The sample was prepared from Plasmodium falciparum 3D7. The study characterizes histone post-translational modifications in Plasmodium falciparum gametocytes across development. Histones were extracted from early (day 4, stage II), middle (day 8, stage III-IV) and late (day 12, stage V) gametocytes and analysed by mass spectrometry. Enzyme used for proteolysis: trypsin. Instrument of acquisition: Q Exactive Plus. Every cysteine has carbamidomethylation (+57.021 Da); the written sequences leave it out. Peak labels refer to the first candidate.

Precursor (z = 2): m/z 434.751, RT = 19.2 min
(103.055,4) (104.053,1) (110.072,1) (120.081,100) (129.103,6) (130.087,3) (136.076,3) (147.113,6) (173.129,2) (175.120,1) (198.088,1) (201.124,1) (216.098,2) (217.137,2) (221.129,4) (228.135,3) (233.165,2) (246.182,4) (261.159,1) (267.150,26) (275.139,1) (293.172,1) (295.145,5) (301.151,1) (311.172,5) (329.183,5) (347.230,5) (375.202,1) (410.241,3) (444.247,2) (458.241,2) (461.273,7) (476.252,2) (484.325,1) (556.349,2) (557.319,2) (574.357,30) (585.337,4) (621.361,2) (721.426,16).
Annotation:
imm. F	120.08
y5	574.36
a2	267.15
y6	721.43
y4	461.27
y1-H2O	129.10
y1	147.11
y3	347.23
int. LNT	329.18
int. LNT-H2O	311.17
b2	295.15
y2	246.18
y1-NH3	130.09
int. LN	228.14
int. FL-CO	233.17
y5-H2O	556.35
int. NT	216.10
int. TV-CO	173.13
int. FLNT	476.25
y4-NH3	444.25
int. TV	201.12
int. NT-H2O	198.09
int. FL	261.16
int. FLN	375.20
Call: FFLNTVK
Certainty: 99%
PTMs: none; Chemical formula: C43H65N9O10; Intensity explained: 88%; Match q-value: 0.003; Protein's organism: Plasmodium falciparum; Residues whose order the peaks leave open: none